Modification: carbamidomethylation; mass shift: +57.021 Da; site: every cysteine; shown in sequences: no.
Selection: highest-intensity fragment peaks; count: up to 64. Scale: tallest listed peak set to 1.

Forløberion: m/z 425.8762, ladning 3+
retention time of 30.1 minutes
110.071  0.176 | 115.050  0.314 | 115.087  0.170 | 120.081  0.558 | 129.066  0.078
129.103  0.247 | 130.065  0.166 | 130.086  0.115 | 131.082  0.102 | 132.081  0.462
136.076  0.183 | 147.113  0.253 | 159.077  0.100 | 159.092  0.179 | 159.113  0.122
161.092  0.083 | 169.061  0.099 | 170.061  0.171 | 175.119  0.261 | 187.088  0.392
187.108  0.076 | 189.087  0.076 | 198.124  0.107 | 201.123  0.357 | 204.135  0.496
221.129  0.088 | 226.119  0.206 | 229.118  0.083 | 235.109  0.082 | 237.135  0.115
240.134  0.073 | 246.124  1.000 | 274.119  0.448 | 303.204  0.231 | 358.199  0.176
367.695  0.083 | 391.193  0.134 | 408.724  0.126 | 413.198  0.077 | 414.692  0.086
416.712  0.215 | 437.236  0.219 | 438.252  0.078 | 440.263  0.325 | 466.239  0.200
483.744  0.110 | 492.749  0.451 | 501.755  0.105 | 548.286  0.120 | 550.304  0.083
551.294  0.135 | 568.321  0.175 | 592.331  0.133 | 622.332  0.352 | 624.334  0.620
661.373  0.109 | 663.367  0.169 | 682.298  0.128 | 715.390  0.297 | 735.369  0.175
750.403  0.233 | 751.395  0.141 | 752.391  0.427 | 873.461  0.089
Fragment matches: 147.113 is y1 +K, 204.135 is y2 +G, 303.204 is y3 +V, 440.263 is y4 +H, 568.321 is y5 +Q, 715.390 is y6 +F, 358.199 is y6²⁺, 408.724 is y7²⁺ +T, 873.461 is y8 +G, 437.236 is y8²⁺, 501.755 is y9²⁺ +E, 274.119 is b2 +SW, 129.103 is y1-H2O, 130.086 is y1-NH3, 187.108 is y2-NH3, 551.294 is y5-NH3, 492.749 is y9-H2O²⁺, 246.124 is a2, 131.082 is internal GT-CO, 159.077 is internal GT, 237.135 is internal HV, 110.071 is immonium H, 120.081 is immonium F, 159.092 is immonium W
Peptide call: SWEGTFQHVGK, 0.99
Modifications: none
Chemical formula: C58H82N16O17
Precursor error: +1.9 ppm
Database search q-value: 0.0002
Species: Mus musculus
Measured neutral mass: 1274.607 Da
Peptide ends: one end was not made by the enzyme

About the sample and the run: The biological material was derived from Mus musculus. Sample details: material: primary myoblasts; genotype: floxed control (Tnf flox); time: 2 days differentiation; extract: cytoplasmic protein fraction. Cleaved with trypsin. Fragmentation was carried out by HCD, with Orbitrap Exploris 480 as the instrument.